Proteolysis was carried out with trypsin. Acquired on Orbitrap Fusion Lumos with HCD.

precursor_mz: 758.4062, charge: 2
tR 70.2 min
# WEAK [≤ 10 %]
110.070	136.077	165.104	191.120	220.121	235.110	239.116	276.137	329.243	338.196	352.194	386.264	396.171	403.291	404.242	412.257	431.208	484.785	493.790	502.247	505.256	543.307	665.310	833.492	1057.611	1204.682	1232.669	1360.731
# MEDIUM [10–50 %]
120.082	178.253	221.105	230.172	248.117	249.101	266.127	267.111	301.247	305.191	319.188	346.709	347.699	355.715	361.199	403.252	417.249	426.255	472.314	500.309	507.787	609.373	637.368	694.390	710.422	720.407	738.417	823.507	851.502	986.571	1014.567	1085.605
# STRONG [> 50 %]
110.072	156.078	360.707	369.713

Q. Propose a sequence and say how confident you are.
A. [+229.1629]-VGNHTIYAFQH
Confidence: 99%
Also possible: none

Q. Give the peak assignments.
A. {"156.078": "y1+", "360.707": "b5-H2O++", "110.072": "imm. H", "369.713": "b5++", "738.417": "b5+", "500.309": "b3+", "1014.567": "b7+", "267.111": "y2-NH3+", "637.368": "b4+", "851.502": "b6+", "1085.605": "b8+", "426.255": "b6++", "417.249": "b6-H2O++", "230.172": "tag ion", "609.373": "a4+", "986.571": "a7+", "710.422": "a5+", "221.105": "HT-H2O internal", "266.127": "y2-H2O+", "120.082": "imm. F", "823.507": "a6+", "507.787": "b7++", "720.407": "b5-H2O+", "361.199": "b5-NH3++", "472.314": "a3+", "301.247": "a1+", "833.492": "b6-H2O+", "329.243": "b1+", "276.137": "FQ internal", "431.208": "y3+", "1204.682": "a9+", "543.307": "b8++", "235.110": "YA internal", "1057.611": "a8+", "1232.669": "b9+", "1360.731": "b10+", "136.077": "imm. Y", "665.310": "y5+", "502.247": "y4+", "239.116": "HT internal", "386.264": "b2+"}

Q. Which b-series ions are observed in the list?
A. b1, b2, b3, b4, b5, b6, b7, b8, b9 and b10.